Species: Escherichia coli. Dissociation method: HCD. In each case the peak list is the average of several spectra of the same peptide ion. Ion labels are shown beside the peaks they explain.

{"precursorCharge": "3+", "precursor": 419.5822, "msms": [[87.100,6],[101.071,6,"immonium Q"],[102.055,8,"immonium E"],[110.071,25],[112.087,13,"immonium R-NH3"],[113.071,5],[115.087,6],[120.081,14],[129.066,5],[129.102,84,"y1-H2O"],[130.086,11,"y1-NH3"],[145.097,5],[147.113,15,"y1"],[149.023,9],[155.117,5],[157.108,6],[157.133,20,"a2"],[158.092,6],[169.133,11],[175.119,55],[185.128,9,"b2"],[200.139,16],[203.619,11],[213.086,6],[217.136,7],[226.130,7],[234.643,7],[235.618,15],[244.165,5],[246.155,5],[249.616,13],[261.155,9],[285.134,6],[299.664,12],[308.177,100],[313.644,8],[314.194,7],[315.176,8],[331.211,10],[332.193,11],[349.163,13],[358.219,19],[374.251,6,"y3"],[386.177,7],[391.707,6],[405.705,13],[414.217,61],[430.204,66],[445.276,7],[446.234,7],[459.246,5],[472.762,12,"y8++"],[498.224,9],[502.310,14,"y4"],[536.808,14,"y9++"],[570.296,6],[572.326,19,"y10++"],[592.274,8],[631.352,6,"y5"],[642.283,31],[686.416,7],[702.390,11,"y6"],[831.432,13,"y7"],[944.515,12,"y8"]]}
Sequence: IAKLEAEQARK
Certainty: secure
Modified residues: none
Elemental formula: C54H97N17O17
Calculated monoisotopic mass: 1255.7248 Da
Intensity explained: 29%
Bond coverage: 9 of 10
Protein match: Recombination-associated protein RdgC (rdgC, P36767)
Position in protein: 88-98
Order taken from the database: A9-R10